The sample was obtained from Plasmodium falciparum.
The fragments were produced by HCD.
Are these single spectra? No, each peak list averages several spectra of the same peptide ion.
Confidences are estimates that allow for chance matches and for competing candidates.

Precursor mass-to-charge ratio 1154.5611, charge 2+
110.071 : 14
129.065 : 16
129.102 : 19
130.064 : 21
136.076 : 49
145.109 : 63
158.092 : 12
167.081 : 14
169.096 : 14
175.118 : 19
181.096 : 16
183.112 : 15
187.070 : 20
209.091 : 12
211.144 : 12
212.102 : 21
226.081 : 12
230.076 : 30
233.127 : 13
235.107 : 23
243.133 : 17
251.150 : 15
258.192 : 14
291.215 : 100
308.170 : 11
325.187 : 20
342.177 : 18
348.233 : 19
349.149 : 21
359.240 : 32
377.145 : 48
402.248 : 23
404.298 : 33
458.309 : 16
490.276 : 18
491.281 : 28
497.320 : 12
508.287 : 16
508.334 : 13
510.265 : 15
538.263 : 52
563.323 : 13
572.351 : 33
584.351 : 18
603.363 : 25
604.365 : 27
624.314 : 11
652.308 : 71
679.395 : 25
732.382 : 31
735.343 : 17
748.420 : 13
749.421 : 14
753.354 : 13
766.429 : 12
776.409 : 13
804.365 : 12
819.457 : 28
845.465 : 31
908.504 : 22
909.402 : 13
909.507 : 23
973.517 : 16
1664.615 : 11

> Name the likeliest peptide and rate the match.
(+144.10)-YTENTSSFFNQLC(+57.02)NVAIR [secure, 99%]

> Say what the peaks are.
  136.076 imm Y
  145.109 cleaved tag
  158.092 y1-17
  175.118 y1
  308.170 b1
  359.240 y3
  458.309 y4
  510.265 a3
  538.263 b3
  572.351 y5
  624.314 a4
  652.308 b4
  732.382 y6
  735.343 b5-18
  753.354 b5
  845.465 y7
  909.402 b7-18
  973.517 y8